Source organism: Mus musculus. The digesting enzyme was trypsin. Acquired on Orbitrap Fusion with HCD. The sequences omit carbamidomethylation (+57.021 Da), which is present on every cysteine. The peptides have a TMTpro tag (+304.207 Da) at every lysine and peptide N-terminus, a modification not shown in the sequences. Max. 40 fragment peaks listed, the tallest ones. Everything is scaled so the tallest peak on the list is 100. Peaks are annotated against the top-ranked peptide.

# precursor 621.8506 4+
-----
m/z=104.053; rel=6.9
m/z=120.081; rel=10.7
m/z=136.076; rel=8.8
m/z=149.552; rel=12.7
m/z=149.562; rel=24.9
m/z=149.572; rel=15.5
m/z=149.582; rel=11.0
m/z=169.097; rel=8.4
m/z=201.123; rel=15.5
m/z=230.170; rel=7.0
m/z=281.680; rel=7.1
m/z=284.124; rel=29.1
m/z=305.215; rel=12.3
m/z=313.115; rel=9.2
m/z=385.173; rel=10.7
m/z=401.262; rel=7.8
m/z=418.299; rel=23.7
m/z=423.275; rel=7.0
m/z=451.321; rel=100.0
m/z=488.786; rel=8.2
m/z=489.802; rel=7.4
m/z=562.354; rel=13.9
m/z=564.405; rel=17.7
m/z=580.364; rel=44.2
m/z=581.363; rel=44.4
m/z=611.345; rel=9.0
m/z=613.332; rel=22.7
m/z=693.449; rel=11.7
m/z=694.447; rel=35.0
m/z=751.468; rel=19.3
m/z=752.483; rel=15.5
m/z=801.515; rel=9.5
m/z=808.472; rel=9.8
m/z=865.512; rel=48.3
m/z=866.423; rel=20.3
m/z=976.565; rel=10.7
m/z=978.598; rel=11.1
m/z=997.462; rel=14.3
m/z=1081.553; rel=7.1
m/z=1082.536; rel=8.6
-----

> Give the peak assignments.
451.321: y1, 580.364: y2, 693.449: y3, 808.472: y4, 976.565: y6, 488.786: y6^2, 418.299: b1, 581.363: b2, 694.447: b3, 751.468: b4, 865.512: b5, 978.598: b6, 562.354: y2-H2O, 281.680: y2-H2O^2, 169.097: internal PA, 201.123: internal VT, 284.124: internal PAD, 385.173: internal TPAD, 136.076: immonium Y, 305.215: intact tag

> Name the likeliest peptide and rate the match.
LYIGNLNESVTPADLEK
Reliability: very high, 99%
Alternative assignments: none close

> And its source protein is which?
Insulin-like growth factor 2 mRNA-binding protein 1 (Igf2bp1, O88477), residues 4 to 20.

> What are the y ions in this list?
y1, y2, y3, y4 and y6.

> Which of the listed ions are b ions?
b1, b2, b3, b4, b5 and b6.